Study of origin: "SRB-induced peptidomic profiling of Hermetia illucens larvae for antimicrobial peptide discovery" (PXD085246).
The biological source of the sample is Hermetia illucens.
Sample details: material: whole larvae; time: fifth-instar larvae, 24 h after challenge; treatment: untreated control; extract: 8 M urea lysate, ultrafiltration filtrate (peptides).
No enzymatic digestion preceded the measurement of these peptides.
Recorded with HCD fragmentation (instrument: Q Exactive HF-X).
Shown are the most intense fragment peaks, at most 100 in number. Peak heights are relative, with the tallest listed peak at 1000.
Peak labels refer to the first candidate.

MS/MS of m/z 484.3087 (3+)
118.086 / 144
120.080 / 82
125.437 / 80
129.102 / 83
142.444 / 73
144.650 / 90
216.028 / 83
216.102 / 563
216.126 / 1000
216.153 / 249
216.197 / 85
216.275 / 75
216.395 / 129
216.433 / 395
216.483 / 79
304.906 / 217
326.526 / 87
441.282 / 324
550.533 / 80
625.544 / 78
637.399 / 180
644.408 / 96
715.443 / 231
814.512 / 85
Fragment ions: 118.086 y1 | 441.282 b5 | 637.399 b7 | 644.408 y6 | 715.443 y7 | 814.512 y8
Proposed sequence: KAVAAPVVAARSVLV
Certainty: probable, 90%
Mods: none; Molecular formula: C66H119N19O17; Calculated monoisotopic mass: 1449.9031 Da; Mass error: +0.8 ppm; Intensity explained: 23%; Backbone bonds with an ion: 5 of 14; Protein: Larval cuticle protein A2B (HERILL_LOCUS6310, A0A7R8YT67); Position in protein: 211-225; Taxon: Hermetia illucens; Observed mass: 1449.904 Da; Residues whose order the peaks leave open: K1-A5, P6-V7, A10-L14